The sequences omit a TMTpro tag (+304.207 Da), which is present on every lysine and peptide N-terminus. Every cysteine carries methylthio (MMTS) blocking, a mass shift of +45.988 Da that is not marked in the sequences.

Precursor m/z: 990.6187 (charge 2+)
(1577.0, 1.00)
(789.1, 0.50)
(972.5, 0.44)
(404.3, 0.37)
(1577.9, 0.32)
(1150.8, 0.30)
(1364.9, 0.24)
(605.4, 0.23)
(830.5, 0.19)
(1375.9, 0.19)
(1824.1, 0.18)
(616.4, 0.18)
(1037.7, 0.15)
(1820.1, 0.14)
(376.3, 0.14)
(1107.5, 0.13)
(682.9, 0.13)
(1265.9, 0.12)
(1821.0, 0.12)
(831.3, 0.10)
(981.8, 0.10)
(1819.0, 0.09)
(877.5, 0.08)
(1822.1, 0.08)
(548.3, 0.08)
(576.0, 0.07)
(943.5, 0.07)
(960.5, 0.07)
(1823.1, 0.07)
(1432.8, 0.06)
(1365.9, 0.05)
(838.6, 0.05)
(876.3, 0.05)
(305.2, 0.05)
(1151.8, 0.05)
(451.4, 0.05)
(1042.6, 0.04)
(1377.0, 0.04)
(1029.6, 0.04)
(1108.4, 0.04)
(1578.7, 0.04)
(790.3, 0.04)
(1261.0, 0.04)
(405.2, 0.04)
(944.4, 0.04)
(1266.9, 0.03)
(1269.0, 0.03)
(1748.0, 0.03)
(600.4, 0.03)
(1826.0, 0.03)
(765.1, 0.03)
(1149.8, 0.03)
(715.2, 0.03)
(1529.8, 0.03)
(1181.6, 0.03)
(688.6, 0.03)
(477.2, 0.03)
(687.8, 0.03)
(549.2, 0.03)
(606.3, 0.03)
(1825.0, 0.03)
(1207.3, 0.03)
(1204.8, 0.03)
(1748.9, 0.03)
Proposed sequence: VPDVDIKGPK (prob. 99%)
Mods: only the fixed ones | Elemental formula: C72[13C]21H157N15[15N]6O24 | Calculated monoisotopic mass: 1979.2237 Da | Bonds covered: 8 of 9 | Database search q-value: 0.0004 | Source protein: Neuroblast differentiation-associated protein AHNAK (AHNAK, Q09666) | Neutral mass: 1979.223 Da
Identified fragments: a1 = 376.3 | b1 = 404.3 | b1 13C = 405.2 | y1 = 451.4 | y2 = 548.3 | y2 13C = 549.2 | y5 2+ = 576.0 | y3 = 605.4 | y3 13C = 606.3 | b3 = 616.4 | y7 2+ = 682.9 | y9 2+ = 789.1 | b5 = 830.5 | b5 13C = 831.3 | b6 = 943.5 | b6 13C = 944.4 | parent-H2O 2+ = 981.8 | y4 = 1037.7 | y5 = 1150.8 | y5 13C = 1151.8 | y6 = 1265.9 | y6 13C = 1266.9 | y7 = 1364.9 | y7 13C = 1365.9 | b7 = 1375.9 | b7 13C = 1377.0 | b8 = 1432.8 | y9 = 1577.0 | y9 13C = 1577.9

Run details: The sample material stems from Homo sapiens. Experimental condition: strain: neuroblastoma cell line expressing inducible ALK-BirA*; material: cells; extract: streptavidin pull-down of biotinylated proteins. Digestion was done with trypsin. The instrument was Orbitrap Fusion Lumos, and the fragmentation method was CID. MS2 resolution: low (0.5 m/z tolerance).